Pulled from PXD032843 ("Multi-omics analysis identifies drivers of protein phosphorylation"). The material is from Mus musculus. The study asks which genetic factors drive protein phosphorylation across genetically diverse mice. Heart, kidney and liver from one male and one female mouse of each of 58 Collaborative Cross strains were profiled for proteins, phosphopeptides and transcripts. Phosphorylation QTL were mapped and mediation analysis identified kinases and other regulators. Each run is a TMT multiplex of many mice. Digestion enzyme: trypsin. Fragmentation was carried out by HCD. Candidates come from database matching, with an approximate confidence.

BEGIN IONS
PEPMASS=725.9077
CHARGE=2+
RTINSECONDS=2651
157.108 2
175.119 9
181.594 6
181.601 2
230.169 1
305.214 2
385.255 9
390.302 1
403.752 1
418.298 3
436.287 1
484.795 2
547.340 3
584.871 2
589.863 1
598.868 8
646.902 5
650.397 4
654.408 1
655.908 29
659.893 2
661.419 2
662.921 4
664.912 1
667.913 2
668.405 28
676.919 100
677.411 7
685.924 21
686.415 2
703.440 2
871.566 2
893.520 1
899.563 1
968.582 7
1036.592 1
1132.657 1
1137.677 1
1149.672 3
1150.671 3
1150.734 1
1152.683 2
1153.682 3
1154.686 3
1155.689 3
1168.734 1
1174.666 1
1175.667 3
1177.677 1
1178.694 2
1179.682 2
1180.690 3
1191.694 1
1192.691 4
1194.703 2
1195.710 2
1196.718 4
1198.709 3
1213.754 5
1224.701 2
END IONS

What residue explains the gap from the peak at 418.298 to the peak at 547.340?
Difference 129.042, in line with glutamate (E) (residue mass 129.043).

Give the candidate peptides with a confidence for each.
(tmtpro)-IERPVS(ph)PLR
Confidence: 0.99

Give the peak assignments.
157.108 (y1-H2O+), 175.119 (y1+), 305.214 (cleaved tag), 385.255 (y3+), 390.302 (a1+), 403.752 (y7-H3PO4++), 418.298 (b1+), 484.795 (b6-H3PO4++), 547.340 (b2+), 589.863 (b8-H3PO4++), 650.397 (y6-H3PO4+), 676.919 (precursor-H3PO4++), 686.415 (b3-NH3+), 703.440 (b3+), 871.566 (a5+), 899.563 (b5+), 968.582 (b6-H3PO4+)